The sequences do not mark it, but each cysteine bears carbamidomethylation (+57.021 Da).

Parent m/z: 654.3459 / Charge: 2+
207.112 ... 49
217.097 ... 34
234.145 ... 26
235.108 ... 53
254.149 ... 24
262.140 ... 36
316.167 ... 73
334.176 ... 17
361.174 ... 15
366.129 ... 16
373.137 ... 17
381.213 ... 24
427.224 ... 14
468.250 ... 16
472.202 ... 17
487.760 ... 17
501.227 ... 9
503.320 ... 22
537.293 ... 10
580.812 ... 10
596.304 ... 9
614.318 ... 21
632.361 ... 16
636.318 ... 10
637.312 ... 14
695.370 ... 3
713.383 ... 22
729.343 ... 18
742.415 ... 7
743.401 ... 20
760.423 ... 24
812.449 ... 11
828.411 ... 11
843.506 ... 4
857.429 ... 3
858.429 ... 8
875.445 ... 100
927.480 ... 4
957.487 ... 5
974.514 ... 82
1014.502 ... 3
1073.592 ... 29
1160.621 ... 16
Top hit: FSVVDQEKIDK
Posterior probability: 99%
Also possible: none found
PTMs: none
Molecular formula: C58H94N14O20
Monoisotopic mass: 1306.6769 Da
Precursor mass error: +0.3 ppm
Matched intensity: 69%
Backbone bonds with an ion: 8 of 10
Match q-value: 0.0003
Protein: Beta-enolase (LOC100196671, A0A1S2X522)
Protein positions: 82-92
Protein's organism: Salmo salar
Precursor neutral mass: 1306.677 Da
Fragment ions: y7 (875.445) | y8 (974.514) | b3-H2O (316.167) | b2 (235.108) | a2 (207.112) | y2 (262.140) | b2-H2O (217.097) | y9 (1073.592) | y6 (760.423) | y4 (503.320) | int DQE (373.137) | y8(2+) (487.760) | int VDQE (472.202) | b3 (334.176) | y10 (1160.621) | y5 (632.361) | y9(2+) (537.293) | y10(2+) (580.812) | int DQEK (501.227) | y6-H2O (742.415) | y8-NH3 (957.487) | y7-H2O (857.429)

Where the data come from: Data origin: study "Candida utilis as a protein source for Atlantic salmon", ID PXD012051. Sample species: Salmo salar. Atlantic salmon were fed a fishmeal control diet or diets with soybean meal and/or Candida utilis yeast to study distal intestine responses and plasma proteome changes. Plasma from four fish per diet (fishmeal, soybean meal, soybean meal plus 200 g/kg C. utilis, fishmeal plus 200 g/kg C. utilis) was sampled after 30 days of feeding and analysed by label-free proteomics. Sample conditions: material: blood plasma. The peptides result from digestion with trypsin. The experiment used Q Exactive as its mass spectrometer.